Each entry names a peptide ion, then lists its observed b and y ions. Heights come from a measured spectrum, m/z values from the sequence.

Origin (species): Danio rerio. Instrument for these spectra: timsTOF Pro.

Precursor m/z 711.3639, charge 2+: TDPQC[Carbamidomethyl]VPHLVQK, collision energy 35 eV
{275.17, 0.500} "y_2"
{374.24, 0.844} "y_3"
{442.19, 0.233} "b_4"
{487.32, 0.122} "y_4"
{602.22, 0.133} "b_5"
{624.38, 0.100} "y_5"
{701.29, 0.378} "b_6"
{721.44, 1.000} "y_6"
{820.50, 0.111} "y_7"
{980.53, 0.645} "y_8"
{1108.59, 0.100} "y_9"
{1147.56, 0.456} "b_10"

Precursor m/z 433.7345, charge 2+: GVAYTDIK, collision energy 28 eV
{228.13, 0.090} "b_3"
{260.20, 0.310} "y_2"
{375.22, 0.396} "y_3"
{476.27, 0.929} "y_4"
{492.25, 0.035} "b_5"
{639.33, 0.828} "y_5"
{710.37, 1.000} "y_6"
{809.44, 0.200} "y_7"

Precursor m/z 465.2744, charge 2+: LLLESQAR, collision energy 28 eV
{227.18, 0.261} "b_2"
{246.16, 0.053} "y_2"
{340.26, 0.203} "b_3"
{374.21, 0.161} "y_3"
{461.25, 1.000} "y_4"
{590.29, 0.397} "y_5"
{703.37, 0.725} "y_6"
{755.43, 0.025} "b_7"
{816.46, 0.283} "y_7"

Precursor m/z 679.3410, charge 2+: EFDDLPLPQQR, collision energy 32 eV
{277.12, 0.029} "b_2"
{303.18, 0.033} "y_2"
{392.15, 0.031} "b_3"
{431.24, 0.029} "y_3"
{507.17, 0.188} "b_4"
{528.29, 0.476} "y_4"
{620.26, 0.098} "b_5"
{641.37, 0.099} "y_5"
{717.31, 0.054} "b_6"
{738.43, 1.000} "y_6"
{830.39, 0.016} "b_7"
{851.51, 0.059} "y_7"
{966.54, 0.038} "y_8"
{1055.50, 0.013} "b_9"
{1081.56, 0.059} "y_9"
{1228.63, 0.008} "y_10"

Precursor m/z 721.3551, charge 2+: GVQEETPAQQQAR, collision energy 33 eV
{285.16, 0.154} "b_3"
{374.21, 0.221} "y_3"
{414.20, 0.433} "b_4"
{502.27, 0.750} "y_4"
{543.24, 0.087} "b_5"
{630.33, 0.529} "y_5"
{644.29, 0.500} "b_6"
{701.37, 0.250} "y_6"
{741.34, 0.260} "b_7"
{798.42, 1.000} "y_7"
{812.38, 0.385} "b_8"
{899.47, 0.471} "y_8"
{940.44, 0.298} "b_9"
{1028.51, 0.461} "y_9"
{1157.55, 0.298} "y_10"
{1196.55, 0.087} "b_11"

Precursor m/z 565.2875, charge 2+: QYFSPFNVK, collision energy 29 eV
{246.18, 0.673} "y_2"
{292.13, 0.789} "b_2"
{360.22, 0.904} "y_3"
{439.20, 0.442} "b_3"
{507.29, 0.923} "y_4"
{604.35, 1.000} "y_5"
{623.28, 0.192} "b_5"
{691.38, 0.250} "y_6"
{838.45, 0.731} "y_7"
{1001.51, 0.173} "y_8"

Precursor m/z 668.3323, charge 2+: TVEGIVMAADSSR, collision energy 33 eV
{330.17, 0.172} "b_3"
{349.18, 0.437} "y_3"
{387.19, 0.278} "b_4"
{464.21, 0.258} "y_4"
{500.27, 0.311} "b_5"
{535.25, 0.417} "y_5"
{599.34, 0.172} "b_6"
{606.28, 0.569} "y_6"
{737.32, 1.000} "y_7"
{836.39, 0.695} "y_8"
{872.45, 0.225} "b_9"
{949.48, 0.132} "y_9"
{1006.50, 0.338} "y_10"
{1074.51, 0.139} "b_11"
{1135.54, 0.192} "y_11"

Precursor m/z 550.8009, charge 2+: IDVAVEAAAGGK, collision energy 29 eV
{204.13, 0.242} "y_2"
{229.12, 0.086} "b_2"
{261.16, 0.328} "y_3"
{328.19, 0.387} "b_3"
{332.19, 0.270} "y_4"
{399.22, 0.488} "b_4"
{403.23, 0.371} "y_5"
{474.27, 0.664} "y_6"
{498.29, 0.121} "b_5"
{603.31, 1.000} "y_7"
{627.33, 0.137} "b_6"
{702.38, 0.691} "y_8"
{769.41, 0.078} "b_8"
{773.42, 0.598} "y_9"
{872.48, 0.305} "y_10"
{987.51, 0.277} "y_11"

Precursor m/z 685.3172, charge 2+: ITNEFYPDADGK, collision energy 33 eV
{329.18, 0.106} "b_3"
{390.20, 0.398} "y_4"
{458.22, 1.000} "b_4"
{505.23, 0.327} "y_5"
{602.28, 0.672} "y_6"
{605.29, 0.203} "b_5"
{765.34, 0.593} "y_7"
{768.36, 0.496} "b_6"
{865.41, 0.761} "b_7"
{912.41, 0.097} "y_8"
{1041.45, 0.089} "y_9"
{1155.50, 0.221} "y_10"